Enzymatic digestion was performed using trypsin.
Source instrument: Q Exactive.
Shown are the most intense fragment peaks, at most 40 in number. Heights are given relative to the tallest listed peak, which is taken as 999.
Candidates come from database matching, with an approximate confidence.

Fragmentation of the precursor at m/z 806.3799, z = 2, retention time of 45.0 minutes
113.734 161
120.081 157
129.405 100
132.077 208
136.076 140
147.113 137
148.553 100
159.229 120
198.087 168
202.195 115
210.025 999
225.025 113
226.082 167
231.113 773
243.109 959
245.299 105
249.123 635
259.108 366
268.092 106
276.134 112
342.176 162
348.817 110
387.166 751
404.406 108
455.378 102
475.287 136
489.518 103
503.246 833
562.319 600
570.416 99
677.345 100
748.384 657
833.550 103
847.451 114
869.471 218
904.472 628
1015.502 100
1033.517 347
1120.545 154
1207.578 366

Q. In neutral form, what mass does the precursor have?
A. The neutral mass is 1610.745 Da, from (m/z − 1.00728) × 2.

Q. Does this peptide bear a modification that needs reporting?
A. No.

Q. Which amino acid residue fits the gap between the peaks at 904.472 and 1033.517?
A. Delta = 129.045; match: glutamate (E) (residue mass 129.043).

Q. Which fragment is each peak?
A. 147.113 y1 +K, 475.287 y5, 562.319 y6 +S, 677.345 y7 +D, 748.384 y8 +A, 847.451 y9 +V, 904.472 y10 +G, 1033.517 y11 +E, 1120.545 y12 +S, 1207.578 y13 +S, 1015.502 y11-H2O, 259.108 b2-H2O, 387.166 b3-H2O, 249.123 a2, 276.134 int FQ, 120.081 imm. F

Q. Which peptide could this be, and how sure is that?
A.
- EFQSSEGVADSGGTLK | 99%

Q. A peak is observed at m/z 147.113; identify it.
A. The ion observed at m/z 147.113 is y1. It represents the last residue (K), charge 1+.